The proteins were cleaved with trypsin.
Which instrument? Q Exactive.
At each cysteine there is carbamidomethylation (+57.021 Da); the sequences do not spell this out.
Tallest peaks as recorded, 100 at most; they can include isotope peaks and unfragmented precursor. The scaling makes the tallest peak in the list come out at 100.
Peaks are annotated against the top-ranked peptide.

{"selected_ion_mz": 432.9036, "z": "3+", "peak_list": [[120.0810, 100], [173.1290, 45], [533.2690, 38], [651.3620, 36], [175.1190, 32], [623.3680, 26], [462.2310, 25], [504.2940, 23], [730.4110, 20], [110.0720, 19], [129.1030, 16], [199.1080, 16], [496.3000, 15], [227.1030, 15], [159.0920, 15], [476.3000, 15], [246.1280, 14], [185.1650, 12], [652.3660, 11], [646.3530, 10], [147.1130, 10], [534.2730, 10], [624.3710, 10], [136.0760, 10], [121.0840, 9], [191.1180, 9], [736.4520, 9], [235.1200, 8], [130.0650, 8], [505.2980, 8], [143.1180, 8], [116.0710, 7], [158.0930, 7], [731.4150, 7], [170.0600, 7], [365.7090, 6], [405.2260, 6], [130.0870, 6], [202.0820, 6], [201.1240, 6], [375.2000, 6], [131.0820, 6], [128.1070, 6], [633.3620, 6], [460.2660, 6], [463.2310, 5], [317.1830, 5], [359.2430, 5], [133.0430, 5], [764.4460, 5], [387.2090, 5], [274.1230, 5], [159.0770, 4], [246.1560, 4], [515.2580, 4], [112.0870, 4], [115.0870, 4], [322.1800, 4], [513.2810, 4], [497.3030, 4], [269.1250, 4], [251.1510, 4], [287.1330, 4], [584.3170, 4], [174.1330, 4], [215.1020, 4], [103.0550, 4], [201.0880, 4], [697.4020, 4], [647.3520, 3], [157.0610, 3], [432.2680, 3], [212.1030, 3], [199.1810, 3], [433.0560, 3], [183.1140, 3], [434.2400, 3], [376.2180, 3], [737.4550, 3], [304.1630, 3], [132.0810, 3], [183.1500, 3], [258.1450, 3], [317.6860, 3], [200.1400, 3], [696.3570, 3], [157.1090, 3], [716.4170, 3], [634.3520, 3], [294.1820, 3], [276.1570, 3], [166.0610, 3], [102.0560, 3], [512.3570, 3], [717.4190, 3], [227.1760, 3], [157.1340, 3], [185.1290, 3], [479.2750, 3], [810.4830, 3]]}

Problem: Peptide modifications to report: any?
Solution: No modifications to list.

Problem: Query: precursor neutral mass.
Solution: 1295.689 Da [(m/z − 1.00728) × 3].

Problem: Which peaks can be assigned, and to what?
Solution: 175.1190: y1 +R, 304.1630: y2 +E, 375.2000: y3 +A, 462.2310: y4 +S, 533.2690: y5 +A, 646.3530: y6 +I, 405.2260: b3 +RFT, 504.2940: b4 +V, 651.3620: b5 +F, 764.4460: b6 +I, 157.1090: y1-H2O, 158.0930: y1-NH3, 287.1330: y2-NH3, 515.2580: y5-H2O, 317.1830: b5-H2O++, 476.3000: a4, 623.3680: a5, 736.4520: a6, 102.0560: imm. E, 112.0870: imm. R-NH3, 120.0810: imm. F, 121.0840: imm. F isotope, 317.6860: b5-H2O++ isotope, 463.2310: y4 isotope, 505.2980: b4 isotope, 534.2730: y5 isotope, 624.3710: a5 isotope, 647.3520: y6 isotope, 652.3660: b5 isotope, 737.4550: a6 isotope

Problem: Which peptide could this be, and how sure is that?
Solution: RFTVFIASAER
Est. probability: 90%

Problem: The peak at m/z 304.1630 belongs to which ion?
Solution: m/z: 304.1630 | Ion: y2 | Description: the last 2 residues (ER), charge 1+

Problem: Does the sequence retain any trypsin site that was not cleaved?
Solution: 1, after R1.

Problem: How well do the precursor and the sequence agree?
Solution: The computed m/z is 432.9068; the error is therefore -7.4 ppm.

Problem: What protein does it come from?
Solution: Translation initiation factor eIF2B subunit beta (NCU08952, Q1K6L3), residues 238 to 248.